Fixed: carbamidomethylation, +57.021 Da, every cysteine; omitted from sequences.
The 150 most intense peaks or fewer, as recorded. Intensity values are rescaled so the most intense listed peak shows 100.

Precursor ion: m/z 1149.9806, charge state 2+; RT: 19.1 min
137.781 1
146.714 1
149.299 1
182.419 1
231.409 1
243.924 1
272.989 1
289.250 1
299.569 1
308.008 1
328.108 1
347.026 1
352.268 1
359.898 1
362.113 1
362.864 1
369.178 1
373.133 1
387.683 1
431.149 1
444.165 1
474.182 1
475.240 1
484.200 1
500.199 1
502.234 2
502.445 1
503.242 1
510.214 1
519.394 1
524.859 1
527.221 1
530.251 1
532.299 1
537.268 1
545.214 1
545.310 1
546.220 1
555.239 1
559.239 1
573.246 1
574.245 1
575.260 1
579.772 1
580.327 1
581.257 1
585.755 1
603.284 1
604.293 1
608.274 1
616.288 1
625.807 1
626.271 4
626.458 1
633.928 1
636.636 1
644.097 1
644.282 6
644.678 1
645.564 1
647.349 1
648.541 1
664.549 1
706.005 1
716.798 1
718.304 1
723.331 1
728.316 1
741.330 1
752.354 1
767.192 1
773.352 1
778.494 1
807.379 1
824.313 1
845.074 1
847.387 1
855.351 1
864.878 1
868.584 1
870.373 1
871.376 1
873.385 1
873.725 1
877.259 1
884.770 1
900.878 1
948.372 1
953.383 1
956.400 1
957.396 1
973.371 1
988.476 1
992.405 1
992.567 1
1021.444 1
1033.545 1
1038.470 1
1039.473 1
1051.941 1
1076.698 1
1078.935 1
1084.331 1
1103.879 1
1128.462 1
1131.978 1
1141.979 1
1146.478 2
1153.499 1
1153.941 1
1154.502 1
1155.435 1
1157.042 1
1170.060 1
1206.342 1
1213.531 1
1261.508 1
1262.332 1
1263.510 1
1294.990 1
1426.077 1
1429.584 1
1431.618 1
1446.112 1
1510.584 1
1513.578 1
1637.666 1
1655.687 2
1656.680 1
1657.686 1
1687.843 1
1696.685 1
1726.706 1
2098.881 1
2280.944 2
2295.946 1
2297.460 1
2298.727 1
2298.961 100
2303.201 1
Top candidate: TVDADAAPEPADPTDDDTPEEK
Chance of being right: 60%
Fragment assignments: 2298.961: prec; 644.282: b7; 626.271: b7-18; 1655.687: y15; 1146.478: y10; 1656.680: y15 iso1; 573.246: b6; 1429.584: y13; 616.288: a7; 870.373: b9; 1726.706: y16; 992.405: y19^2; 484.200: b5-18; 871.376: b9 iso1; 1261.508: y11; 1153.499: b12; 1154.502: b12 iso1; 555.239: b6-18; 741.330: b8; 1696.685: b17; 1128.462: y10-18; 948.372: y8; 1038.470: b11; 603.284: y5; 1039.473: b11 iso1; 1637.666: y15-18; 574.245: b6 iso1; 723.331: b8-18; 369.178: b4-18; 855.351: y16-17^2; 1657.686: y15 iso2

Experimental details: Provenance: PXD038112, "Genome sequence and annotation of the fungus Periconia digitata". The sample material stems from Periconia digitata. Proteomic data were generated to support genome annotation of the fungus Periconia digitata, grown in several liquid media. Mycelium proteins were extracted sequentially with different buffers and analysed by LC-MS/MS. Sample details: strain: Y3 (CNCM I-4278); material: mycelium. The digestion used trypsin. The data come from timsTOF Pro.